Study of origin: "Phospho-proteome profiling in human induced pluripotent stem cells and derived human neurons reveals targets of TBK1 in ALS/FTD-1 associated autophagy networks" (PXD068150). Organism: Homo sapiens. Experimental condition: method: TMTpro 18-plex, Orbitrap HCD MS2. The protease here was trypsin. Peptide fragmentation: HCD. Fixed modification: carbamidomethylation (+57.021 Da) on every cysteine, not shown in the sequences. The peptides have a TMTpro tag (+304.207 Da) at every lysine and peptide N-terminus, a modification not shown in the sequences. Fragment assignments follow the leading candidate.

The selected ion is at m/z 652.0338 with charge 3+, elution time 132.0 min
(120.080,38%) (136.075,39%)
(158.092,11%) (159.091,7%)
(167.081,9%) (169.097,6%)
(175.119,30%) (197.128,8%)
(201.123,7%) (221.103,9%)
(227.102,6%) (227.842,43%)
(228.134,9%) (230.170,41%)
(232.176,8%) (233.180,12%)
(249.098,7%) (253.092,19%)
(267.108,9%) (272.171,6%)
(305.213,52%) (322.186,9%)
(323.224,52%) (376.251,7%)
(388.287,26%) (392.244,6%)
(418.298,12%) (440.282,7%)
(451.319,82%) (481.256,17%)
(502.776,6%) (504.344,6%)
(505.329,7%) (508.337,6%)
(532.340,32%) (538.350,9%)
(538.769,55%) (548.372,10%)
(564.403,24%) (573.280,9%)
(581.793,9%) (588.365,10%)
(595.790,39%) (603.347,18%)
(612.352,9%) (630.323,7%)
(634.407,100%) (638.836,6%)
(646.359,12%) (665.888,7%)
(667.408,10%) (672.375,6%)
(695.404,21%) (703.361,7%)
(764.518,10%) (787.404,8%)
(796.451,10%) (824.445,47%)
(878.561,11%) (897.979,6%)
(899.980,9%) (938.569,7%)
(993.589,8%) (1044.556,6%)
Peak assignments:
| m/z | ion |
|---|---|
| 634.407 | y3-NH3 |
| 451.319 | y1 |
| 538.769 | b6 2+ |
| 305.213 | whole tag |
| 824.445 | b4 |
| 136.075 | immonium Y |
| 595.790 | b7 2+ |
| 532.340 | b2 |
| 564.403 | y2 |
| 695.404 | b3 |
| 253.092 | int(HD) |
| 481.256 | b5 2+ |
| 418.298 | b1 |
| 646.359 | parent-NH3 3+ |
| 878.561 | y5 |
| 764.518 | y4 |
| 796.451 | a4 |
| 667.408 | a3 |
| 267.108 | int(EH) |
| 228.134 | int(NI) |
| 993.589 | y6 |
| 249.098 | int(EH-H2O) |
| 201.123 | int(IS) |
| 703.361 | y9-NH3 2+ |
| 504.344 | a2 |
Interpretation: LNYEHDNISLK (99%)
Theoretical neutral mass: 1953.0817 Da
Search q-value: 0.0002
Protein match: U3 small nucleolar RNA-associated protein 4 homolog (UTP4, Q969X6)
Location: 418-428
Protein's organism: Homo sapiens
Precursor neutral mass: 1953.080 Da